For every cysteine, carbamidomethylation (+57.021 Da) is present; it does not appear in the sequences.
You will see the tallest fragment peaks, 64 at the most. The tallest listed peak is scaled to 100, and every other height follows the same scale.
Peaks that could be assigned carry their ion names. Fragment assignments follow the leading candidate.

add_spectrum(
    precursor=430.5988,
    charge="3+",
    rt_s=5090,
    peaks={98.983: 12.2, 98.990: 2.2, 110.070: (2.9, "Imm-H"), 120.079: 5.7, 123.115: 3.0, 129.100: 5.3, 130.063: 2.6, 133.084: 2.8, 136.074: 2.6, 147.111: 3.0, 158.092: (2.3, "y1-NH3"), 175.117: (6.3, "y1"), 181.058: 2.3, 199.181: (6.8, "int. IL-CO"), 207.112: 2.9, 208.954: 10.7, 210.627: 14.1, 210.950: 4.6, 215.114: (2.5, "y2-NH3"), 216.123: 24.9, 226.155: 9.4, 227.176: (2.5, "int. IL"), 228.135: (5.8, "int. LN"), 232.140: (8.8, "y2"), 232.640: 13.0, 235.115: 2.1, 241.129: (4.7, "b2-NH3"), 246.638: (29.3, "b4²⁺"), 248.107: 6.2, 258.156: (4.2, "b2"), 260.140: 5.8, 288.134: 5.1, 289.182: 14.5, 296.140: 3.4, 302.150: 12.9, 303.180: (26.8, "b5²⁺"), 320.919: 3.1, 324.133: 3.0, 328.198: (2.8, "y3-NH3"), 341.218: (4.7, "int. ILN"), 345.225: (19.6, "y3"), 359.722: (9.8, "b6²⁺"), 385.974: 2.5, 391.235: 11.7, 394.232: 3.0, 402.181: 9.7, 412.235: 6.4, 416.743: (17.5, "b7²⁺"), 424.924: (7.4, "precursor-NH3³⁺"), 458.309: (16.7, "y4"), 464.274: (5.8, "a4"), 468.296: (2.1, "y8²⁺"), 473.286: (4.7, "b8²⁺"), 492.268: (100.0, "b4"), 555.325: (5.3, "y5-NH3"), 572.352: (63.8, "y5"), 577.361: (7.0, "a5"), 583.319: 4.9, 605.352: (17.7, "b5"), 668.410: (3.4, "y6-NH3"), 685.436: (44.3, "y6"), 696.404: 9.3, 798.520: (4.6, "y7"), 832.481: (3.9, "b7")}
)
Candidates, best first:
1. TRPHILNLLGR (99%)
Mods: none
Elemental formula: C57H100N20O14
Monoisotopic mass: 1288.7728 Da
Mass error: +1.4 ppm
Protein match: RNA polymerase-associated protein CTR9 (CTR9, P89105)
Location: 766-776

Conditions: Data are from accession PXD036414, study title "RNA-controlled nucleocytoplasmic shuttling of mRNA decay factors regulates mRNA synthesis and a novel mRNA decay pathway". organism=Saccharomyces cerevisiae. Conditions of this sample: treatment: anti-FLAG pull-down (bait Xrn1-FLAG); extract: SDS-PAGE in-gel tryptic digest. The proteins were cleaved with trypsin. The instrument was Q Exactive, and the fragmentation method was HCD.